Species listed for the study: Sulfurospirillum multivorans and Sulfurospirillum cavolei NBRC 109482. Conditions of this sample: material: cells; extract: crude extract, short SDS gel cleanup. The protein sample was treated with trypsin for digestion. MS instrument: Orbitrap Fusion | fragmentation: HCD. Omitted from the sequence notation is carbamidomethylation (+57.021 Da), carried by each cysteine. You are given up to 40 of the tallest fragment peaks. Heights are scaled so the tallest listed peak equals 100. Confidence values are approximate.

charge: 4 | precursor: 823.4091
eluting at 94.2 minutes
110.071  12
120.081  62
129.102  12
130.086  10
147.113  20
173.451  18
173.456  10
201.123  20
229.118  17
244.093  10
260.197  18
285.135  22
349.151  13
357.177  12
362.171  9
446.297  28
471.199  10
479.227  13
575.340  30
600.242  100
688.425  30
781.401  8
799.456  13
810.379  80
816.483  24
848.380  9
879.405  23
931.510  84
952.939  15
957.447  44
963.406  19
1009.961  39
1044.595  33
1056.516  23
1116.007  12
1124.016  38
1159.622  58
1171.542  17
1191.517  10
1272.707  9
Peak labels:
147.113 → y_1
260.197 → y_2
446.297 → y_4
575.340 → y_5
688.425 → y_6
816.483 → y_7
931.510 → y_8
1044.595 → y_9
1159.622 → y_10
1272.707 → y_11
285.135 → b_2
471.199 → b_4
600.242 → b_5
349.151 → b_6^2+
810.379 → b_7
957.447 → b_8
479.227 → b_8^2+
1056.516 → b_9
1171.542 → b_10
879.405 → b_15^2+
952.939 → b_16^2+
1009.961 → b_17^2+
1124.016 → b_19^2+
129.102 → y_1-H2O
130.086 → y_1-NH3
799.456 → y_7-NH3
201.123 → int(DI-CO)
229.118 → int(DI)
244.093 → int(DQ)
357.177 → int(IDQ)
362.171 → int(FVD)
110.071 → immonium H
120.081 → immonium F
First choice: HFDAEPIFVDIDKDDFNIDIDQLESVLK, 0.99
Mods: none
Elemental formula: C149H224N34O50
Monoisotopic mass: 3289.6031 Da
Precursor error: +1.3 ppm
Protein: 3-amino-5-hydroxybenzoic acid synthase family protein (SMUL_1930, A0AA86E021)
Protein's organism: Sulfurospirillum multivorans
Measured neutral mass: 3289.607 Da